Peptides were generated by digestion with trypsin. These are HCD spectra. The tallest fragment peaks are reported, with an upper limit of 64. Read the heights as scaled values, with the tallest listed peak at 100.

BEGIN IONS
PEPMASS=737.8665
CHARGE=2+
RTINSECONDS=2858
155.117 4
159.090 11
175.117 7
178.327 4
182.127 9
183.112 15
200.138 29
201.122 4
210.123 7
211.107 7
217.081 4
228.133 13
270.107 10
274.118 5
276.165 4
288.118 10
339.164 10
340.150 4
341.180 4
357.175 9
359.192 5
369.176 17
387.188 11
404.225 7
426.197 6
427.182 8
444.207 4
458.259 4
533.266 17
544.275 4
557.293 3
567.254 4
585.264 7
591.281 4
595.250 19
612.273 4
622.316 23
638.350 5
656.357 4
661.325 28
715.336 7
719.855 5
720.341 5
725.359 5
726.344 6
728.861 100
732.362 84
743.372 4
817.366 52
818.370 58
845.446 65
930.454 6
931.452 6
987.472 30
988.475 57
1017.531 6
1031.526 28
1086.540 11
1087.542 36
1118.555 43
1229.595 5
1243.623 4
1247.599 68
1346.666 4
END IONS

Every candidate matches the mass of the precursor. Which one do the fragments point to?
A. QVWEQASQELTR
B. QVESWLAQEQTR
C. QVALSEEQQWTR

B (QVESWLAQEQTR).

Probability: 0.99
Labelled peaks: 175.117 y1; 276.165 y2; 404.225 y3; 533.266 y4; 661.325 y5; 732.362 y6; 845.446 y7; 1031.526 y8; 1118.555 y9; 1247.599 y10; 1346.666 y11; 228.133 b2; 357.175 b3; 444.207 b4; 743.372 b6; 715.336 y6-17; 1229.595 y10-18; 210.123 b2-18; 211.107 b2-17; 339.164 b3-18; 340.150 b3-17; 426.197 b4-18; 427.182 b4-17; 612.273 b5-18; 725.359 b6-18; 726.344 b6-17; 200.138 a2; 728.861 precursor-18^2; 217.081 int. ES; 274.118 int. SW; 159.090 imm(W)